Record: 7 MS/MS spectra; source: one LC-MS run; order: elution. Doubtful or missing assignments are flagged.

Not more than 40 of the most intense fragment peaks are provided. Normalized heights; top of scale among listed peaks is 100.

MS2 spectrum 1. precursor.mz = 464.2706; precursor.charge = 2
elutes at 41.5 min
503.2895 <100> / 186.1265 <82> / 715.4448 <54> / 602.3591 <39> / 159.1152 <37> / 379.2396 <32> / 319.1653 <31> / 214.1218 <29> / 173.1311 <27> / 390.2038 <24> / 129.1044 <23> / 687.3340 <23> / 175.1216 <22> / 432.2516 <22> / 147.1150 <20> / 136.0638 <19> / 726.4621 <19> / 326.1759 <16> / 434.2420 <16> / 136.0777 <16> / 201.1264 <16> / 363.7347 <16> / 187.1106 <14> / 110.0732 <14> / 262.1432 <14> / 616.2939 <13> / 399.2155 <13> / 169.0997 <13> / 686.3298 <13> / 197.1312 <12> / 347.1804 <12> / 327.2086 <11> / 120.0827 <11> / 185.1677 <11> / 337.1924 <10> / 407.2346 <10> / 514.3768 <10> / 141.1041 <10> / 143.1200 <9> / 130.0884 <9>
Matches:
1. [Glu->pyro-Glu]-ELTVALGDK: 70%
Peak assignments: 147.1150 y1 | 262.1432 y2 | 319.1653 y3 | 432.2516 y4 | 503.2895 y5 | 602.3591 y6 | 326.1759 b3 | 129.1044 y1-H2O | 130.0884 y1-NH3 | 407.2346 b4-H2O | 197.1312 a2

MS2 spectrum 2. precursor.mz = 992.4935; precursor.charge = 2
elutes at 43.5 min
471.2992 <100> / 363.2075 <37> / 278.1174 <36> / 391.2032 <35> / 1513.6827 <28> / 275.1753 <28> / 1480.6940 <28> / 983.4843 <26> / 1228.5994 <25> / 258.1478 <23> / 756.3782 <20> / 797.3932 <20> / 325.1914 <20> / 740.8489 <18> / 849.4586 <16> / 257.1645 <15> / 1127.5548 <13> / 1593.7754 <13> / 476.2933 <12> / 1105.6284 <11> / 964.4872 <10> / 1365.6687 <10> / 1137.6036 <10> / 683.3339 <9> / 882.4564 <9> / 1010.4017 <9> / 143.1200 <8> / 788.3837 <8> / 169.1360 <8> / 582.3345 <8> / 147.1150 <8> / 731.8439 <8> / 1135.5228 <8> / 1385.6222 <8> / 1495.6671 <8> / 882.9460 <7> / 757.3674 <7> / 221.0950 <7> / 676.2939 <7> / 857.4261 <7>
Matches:
1. GYGIIN[Deamidated]HTYDSYQPVQK: 99%
Mass error: +17.7 ppm | Cleavages seen: 13 of 16 | Protein match: Large ribosomal subunit assembly factor BipA (typA, A0A1D2L7H3)
Peak assignments: 147.1150 y1 | 275.1753 y2 | 471.2992 y4 | 849.4586 y7 | 964.4872 y8 | 1127.5548 y9 | 1228.5994 y10 | 1365.6687 y11 | 683.3339 y11++ | 1480.6940 y12 | 740.8489 y12++ | 1593.7754 y13 | 797.3932 y13++ | 221.0950 b2 | 278.1174 b3 | 391.2032 b4 | 756.3782 b7 | 857.4261 b8 | 1135.5228 b10 | 1385.6222 b12 | 1513.6827 b13 | 257.1645 y2-H2O | 258.1478 y2-NH3 | 582.3345 y5-NH3 | 731.8439 y12-H2O++ | 788.3837 y13-H2O++ | 1495.6671 b13-H2O | 363.2075 a4 | 983.4843 p-H2O++ | 325.1914 internal QPV

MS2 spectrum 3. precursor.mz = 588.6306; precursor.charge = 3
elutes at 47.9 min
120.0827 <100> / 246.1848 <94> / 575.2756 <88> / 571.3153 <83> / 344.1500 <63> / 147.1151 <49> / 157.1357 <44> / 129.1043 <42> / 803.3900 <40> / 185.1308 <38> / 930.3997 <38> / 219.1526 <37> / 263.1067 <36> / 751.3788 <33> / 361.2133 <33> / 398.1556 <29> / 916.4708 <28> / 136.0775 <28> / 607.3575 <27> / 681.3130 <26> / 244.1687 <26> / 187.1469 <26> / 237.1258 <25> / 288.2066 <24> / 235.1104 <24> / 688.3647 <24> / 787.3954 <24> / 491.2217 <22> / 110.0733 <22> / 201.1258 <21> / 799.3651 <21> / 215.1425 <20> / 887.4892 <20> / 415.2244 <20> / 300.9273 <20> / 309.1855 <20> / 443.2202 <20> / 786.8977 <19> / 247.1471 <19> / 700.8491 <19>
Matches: no reliable match

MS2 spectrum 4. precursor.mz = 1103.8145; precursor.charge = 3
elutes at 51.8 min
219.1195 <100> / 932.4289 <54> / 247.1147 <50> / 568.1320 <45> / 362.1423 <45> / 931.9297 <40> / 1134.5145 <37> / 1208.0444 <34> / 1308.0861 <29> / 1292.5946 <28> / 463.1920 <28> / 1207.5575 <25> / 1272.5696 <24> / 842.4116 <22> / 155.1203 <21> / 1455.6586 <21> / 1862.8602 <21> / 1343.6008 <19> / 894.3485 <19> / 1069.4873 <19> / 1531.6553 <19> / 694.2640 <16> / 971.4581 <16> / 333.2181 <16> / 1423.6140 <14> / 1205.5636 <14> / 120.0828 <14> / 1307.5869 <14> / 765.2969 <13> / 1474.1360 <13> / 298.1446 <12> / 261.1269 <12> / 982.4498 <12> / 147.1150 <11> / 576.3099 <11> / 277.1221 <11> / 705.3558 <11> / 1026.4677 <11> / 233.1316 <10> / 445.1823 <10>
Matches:
1. M[Oxidation]VDTC[Carbamidomethyl]AAEFESSTPYFYSAYEHENESVK via the M+2 peak: 99%
Cleavages seen: 19 of 27
Peak assignments: 147.1150 y1 | 333.2181 y3 | 576.3099 y5 | 705.3558 y6 | 842.4116 y7 | 971.4581 y8 | 1134.5145 y9 | 1205.5636 y10 | 1292.5946 y11 | 1455.6586 y12 | 1862.8602 y15 | 931.9297 y15++ | 982.4498 y16++ | 1069.4873 y18++ | 1307.5869 y22++ | 247.1147 b2 | 362.1423 b3 | 463.1920 b4 | 694.2640 b6 | 765.2969 b7 | 894.3485 b8 | 298.1446 b3-CH4SO | 445.1823 b4-H2O | 219.1195 a2 | 233.1316 internal PY-CO | 261.1269 internal PY | 277.1221 internal EF | 120.0828 F immonium | 932.4289 y15++ isotope | 1308.0861 y22++ isotope

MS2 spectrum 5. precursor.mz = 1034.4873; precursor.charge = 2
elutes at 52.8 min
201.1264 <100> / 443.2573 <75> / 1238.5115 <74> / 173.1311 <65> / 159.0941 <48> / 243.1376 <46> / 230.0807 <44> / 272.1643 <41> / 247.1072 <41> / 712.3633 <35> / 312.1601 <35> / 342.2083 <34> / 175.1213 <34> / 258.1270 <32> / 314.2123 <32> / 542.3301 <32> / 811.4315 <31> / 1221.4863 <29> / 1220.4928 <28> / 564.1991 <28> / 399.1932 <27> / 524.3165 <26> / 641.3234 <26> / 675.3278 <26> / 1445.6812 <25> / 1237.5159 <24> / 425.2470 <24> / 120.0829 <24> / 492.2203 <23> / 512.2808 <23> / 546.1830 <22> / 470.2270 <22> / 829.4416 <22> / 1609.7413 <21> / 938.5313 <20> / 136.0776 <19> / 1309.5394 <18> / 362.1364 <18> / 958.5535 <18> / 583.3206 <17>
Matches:
1. TVLEVSEAPVDSFESNDNN via the M+2 peak: 50%
2. TVLEVSEAPVDSFESN[Deamidated]DNN via the M+1 peak: 35%
Protein match: Component of the preprotein translocase (yajC, A0A291BVQ8)
Peak assignments for the first candidate: 247.1072 y2 | 362.1364 y3 | 1237.5159 y11 | 201.1264 b2 | 314.2123 b3 | 443.2573 b4 | 542.3301 b5 | 829.4416 b8 | 230.0807 y2-NH3 | 546.1830 y5-NH3 | 1220.4928 y11-NH3 | 425.2470 b4-H2O | 524.3165 b5-H2O | 811.4315 b8-H2O | 173.1311 a2 | 243.1376 internal LE | 312.1601 internal PVD | 342.2083 internal VLE | 399.1932 internal PVDS | 120.0829 F immonium | 1221.4863 y11-NH3 isotope | 1238.5115 y11 isotope

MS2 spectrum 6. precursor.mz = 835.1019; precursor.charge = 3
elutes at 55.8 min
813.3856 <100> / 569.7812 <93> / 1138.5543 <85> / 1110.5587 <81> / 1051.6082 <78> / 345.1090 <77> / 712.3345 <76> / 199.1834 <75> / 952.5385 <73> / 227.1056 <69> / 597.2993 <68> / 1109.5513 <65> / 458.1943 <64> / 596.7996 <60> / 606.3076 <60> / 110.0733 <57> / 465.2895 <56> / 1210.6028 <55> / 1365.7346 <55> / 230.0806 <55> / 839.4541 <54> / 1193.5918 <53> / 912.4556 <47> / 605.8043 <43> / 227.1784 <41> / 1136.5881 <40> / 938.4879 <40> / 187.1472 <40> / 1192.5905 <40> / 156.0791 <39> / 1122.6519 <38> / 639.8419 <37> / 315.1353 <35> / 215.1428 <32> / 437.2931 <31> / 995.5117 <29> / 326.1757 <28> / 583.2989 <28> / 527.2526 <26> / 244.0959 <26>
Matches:
1. AAIFDAHLLVAQDPEVTGQIEEH: 90%
Mass error: +17.9 ppm | Cleavages seen: 10 of 22
Peak assignments: 156.0791 y1 | 527.2526 y4 | 712.3345 y6 | 813.3856 y7 | 912.4556 y8 | 1138.5543 y10 | 569.7812 y10++ | 839.4541 b8 | 952.5385 b9 | 1051.6082 b10 | 1122.6519 b11 | 1365.7346 b13 | 315.1353 internal AQD | 326.1757 internal PEV | 110.0733 H immonium

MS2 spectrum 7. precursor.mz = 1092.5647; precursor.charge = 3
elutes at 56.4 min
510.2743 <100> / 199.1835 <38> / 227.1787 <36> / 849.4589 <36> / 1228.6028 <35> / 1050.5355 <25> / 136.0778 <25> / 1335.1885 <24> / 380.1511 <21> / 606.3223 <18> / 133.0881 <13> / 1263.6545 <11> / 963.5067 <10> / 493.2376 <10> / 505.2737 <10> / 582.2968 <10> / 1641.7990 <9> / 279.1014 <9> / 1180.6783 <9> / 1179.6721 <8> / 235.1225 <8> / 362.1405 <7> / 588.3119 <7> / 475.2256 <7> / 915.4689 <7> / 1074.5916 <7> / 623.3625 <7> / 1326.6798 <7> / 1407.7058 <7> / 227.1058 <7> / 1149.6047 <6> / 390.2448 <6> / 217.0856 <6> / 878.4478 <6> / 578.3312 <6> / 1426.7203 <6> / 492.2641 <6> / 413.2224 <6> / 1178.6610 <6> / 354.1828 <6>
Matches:
1. LLYDTPAGQLDYGIITNYNVSNPEIPHEK via the M+1 peak: 99%
Cleavages seen: 15 of 28 | Protein match: Monooxygenase (BTBSAS_90075, A0A1D2KYR8)
Peak assignments: 413.2224 y3 | 510.2743 y4 | 623.3625 y5 | 849.4589 y7 | 963.5067 y8 | 1050.5355 y9 | 1149.6047 y10 | 1263.6545 y11 | 1426.7203 y12 | 1641.7990 y14 | 1335.1885 y24++ | 227.1787 b2 | 390.2448 b3 | 505.2737 b4 | 606.3223 b5 | 1407.7058 b13 | 492.2641 y4-H2O | 1326.6798 y24-NH3++ | 588.3119 b5-H2O | 199.1835 a2 | 578.3312 a5 | 217.0856 internal DT | 227.1058 internal PE | 235.1225 internal PH | 279.1014 internal YD | 354.1828 internal PAGQ | 362.1405 internal YDT-H2O | 380.1511 internal YDT | 493.2376 internal LYDT | 582.2968 internal PAGQLD | 136.0778 Y immonium

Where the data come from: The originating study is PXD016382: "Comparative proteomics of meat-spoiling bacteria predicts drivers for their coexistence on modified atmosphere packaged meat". Conditions of this sample: material: bacterial cells; medium: meat simulation medium; time: exponential growth phase. Proteins were proteolysed with trypsin. Acquisition: HCD on Q Exactive HF-X.